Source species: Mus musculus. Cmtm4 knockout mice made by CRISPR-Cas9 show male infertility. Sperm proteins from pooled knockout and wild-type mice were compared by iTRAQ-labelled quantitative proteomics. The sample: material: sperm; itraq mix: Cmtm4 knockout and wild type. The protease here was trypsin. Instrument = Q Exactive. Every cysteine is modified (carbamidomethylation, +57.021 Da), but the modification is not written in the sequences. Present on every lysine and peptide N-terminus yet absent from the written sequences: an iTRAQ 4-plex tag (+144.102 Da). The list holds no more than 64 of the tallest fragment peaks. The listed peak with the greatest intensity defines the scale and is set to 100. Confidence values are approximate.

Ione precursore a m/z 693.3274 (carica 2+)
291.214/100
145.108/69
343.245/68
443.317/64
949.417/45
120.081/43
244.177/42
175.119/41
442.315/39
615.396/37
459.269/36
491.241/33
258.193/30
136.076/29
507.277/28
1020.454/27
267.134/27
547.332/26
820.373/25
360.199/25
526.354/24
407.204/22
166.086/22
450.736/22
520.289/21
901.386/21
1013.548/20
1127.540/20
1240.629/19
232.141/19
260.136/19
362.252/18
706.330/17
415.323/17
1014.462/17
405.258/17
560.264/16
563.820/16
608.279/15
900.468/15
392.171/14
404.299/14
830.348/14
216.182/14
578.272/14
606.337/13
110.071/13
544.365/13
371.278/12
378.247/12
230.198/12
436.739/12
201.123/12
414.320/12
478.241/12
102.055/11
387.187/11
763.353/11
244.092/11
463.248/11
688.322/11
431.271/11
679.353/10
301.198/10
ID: SCVSQGGEAVTF 99%
PTMs: only the fixed ones; Molecular formula: C55[13C]3H92N15[15N]O21S; Calculated mass: 1384.6415 Da; Explained intensity: 29%; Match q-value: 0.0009; Organism: Mus musculus; Observed mass: 1384.640 Da; Residues the ladder does not order: none
Ion assignments: imm E (102.055), imm F (120.081), cleaved tag (145.108), y1 (166.086), b1 (232.141), GGE internal (244.092), y2 (267.134), b2 (392.171), a3 (463.248), b3 (491.241), b4-H2O (560.264), b4 (578.272), b5-H2O (688.322), b5 (706.330), b6 (763.353), b7 (820.373), b8 (949.417), b9 (1020.454)